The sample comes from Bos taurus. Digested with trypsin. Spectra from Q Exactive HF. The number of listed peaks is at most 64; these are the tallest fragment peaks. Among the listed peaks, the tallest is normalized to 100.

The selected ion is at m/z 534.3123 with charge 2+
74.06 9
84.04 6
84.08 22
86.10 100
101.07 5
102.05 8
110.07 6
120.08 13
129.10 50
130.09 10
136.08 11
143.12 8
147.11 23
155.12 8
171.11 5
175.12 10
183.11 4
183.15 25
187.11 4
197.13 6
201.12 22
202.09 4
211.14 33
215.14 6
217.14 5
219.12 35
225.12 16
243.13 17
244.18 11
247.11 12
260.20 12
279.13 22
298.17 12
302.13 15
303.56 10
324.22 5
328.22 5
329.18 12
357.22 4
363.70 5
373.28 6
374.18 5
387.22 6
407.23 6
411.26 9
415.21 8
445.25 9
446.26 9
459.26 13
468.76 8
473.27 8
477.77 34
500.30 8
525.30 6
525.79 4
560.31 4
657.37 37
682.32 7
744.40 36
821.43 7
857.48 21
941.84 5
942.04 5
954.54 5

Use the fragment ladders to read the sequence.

At charge 2+, a precursor m/z of 534.3123 gives a neutral mass of 1066.610 Da.

y series (read from the C-terminus; start 19.018, water plus a proton):
y1 175.12: +156.10 = R
y(n) 560.31: +385.19 = a stretch of undetermined residues
y(n) 657.37: +97.06 = P
y(n) 744.40: +87.03 = S
y(n) 857.48: +113.08 = L/I
y(n) 954.54: +97.06 = P
Going from the last y ion to the whole peptide (MH+): 113.08 = L/I

b-ion series, N-terminus onward, starting at 1.007 (a proton):
b2 211.14: +210.13 = tentatively L/I + P, order unknown
b3 324.22: +113.08 = L/I
b4 411.26: +87.04 = S

So far the sequence reads LPLSP[385.19]R, with masses in place of the unread parts. I and L are not distinguished.

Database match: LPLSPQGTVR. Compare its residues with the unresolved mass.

Gap 385.19 -> QGTV (385.196)
The whole peptide comes to 1066.613 Da, against 1066.610 measured.

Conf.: confident
What each peak is: 74.06 = Imm-T; 84.04 = Imm-Q-NH3; 86.10 = Imm-L/I; 101.07 = Imm-Q; 175.12 = y1; 183.11 = int(LS-H2O); 183.15 = a2; 201.12 = int(LS); 211.14 = b2; 298.17 = int(PLS); 324.22 = b3; 329.18 = y6²⁺; 363.70 = y7-H2O²⁺; 411.26 = b4; 468.76 = y9-H2O²⁺; 477.77 = y9²⁺; 525.30 = precursor-H2O²⁺; 525.79 = precursor-NH3²⁺; 560.31 = y5; 657.37 = y6; 744.40 = y7; 857.48 = y8; 954.54 = y9